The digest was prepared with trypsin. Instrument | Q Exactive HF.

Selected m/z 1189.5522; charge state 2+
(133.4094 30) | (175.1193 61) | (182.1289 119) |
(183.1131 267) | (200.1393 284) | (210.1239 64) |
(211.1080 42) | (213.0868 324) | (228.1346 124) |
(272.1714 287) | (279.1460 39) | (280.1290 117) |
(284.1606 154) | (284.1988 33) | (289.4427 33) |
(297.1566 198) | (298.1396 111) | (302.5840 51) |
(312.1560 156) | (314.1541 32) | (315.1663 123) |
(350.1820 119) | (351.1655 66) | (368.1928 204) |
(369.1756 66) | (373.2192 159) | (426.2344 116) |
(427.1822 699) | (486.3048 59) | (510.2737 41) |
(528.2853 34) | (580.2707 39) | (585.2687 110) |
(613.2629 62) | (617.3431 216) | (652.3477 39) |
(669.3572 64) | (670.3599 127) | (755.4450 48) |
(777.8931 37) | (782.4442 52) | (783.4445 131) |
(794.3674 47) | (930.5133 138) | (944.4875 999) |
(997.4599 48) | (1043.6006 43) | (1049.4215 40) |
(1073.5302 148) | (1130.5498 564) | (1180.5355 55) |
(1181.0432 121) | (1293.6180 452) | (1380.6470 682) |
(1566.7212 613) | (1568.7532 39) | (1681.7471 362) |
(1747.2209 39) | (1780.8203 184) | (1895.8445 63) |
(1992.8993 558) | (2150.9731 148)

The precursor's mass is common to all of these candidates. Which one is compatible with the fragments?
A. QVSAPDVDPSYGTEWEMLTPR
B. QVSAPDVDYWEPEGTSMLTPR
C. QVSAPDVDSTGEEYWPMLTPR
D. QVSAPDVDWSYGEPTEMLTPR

D, which is QVSAPDVDWSYGEPTEMLTPR. Count the b and y ions that match: 13 for A, 13 for B, 13 for C and 18 for D.

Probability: 99%
Matched peaks: [(175.1193, "y1"), (200.1393, "a2"), (210.1239, "b2-H2O"), (211.1080, "b2-NH3"), (213.0868, "PD internal"), (228.1346, "b2"), (272.1714, "y2"), (297.1566, "b3-H2O"), (298.1396, "b3-NH3"), (312.1560, "PDV internal"), (315.1663, "b3"), (368.1928, "b4-H2O"), (369.1756, "b4-NH3"), (373.2192, "y3"), (427.1822, "PDVD internal"), (486.3048, "y4"), (580.2707, "b6-H2O"), (613.2629, "PDVDW internal"), (617.3431, "y5"), (794.3674, "b8-H2O"), (944.4875, "y8"), (1073.5302, "y9"), (1130.5498, "y10"), (1181.0432, "parent-NH3++"), (1293.6180, "y11"), (1380.6470, "y12"), (1566.7212, "y13"), (1681.7471, "y14"), (1780.8203, "y15"), (1895.8445, "y16"), (1992.8993, "y17"), (2150.9731, "y19")]